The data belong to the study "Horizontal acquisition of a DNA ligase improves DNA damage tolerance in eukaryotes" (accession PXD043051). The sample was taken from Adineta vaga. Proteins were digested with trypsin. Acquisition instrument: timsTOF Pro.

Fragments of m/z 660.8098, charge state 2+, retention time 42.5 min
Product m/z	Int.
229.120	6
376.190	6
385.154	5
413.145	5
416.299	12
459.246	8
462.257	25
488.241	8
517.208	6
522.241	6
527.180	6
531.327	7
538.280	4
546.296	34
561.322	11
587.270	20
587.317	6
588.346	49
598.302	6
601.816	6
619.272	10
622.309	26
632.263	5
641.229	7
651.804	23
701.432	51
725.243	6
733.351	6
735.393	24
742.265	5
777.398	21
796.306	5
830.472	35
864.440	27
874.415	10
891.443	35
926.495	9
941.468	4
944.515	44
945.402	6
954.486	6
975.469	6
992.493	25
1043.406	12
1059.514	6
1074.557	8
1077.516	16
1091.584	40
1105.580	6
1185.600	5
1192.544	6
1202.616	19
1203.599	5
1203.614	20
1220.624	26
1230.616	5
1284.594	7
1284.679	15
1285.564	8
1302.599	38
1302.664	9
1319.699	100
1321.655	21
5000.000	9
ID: QDWNDTVSDIK (confident, 99%)
PTMs: none | Error: +4.3 ppm | Residues the ladder does not order: D5-T6, S8-K11
Identified fragments: y4 (462.257), y5 (561.322), y7 (777.398), y8 (891.443), y9 (1077.516), y10 (1192.544), y8-NH3 (874.415), y9-H2O (1059.514), b3-NH3 (413.145), b4-NH3 (527.180), b5-H2O (641.229), b9-H2O (1043.406), prec-H2O++ (651.804)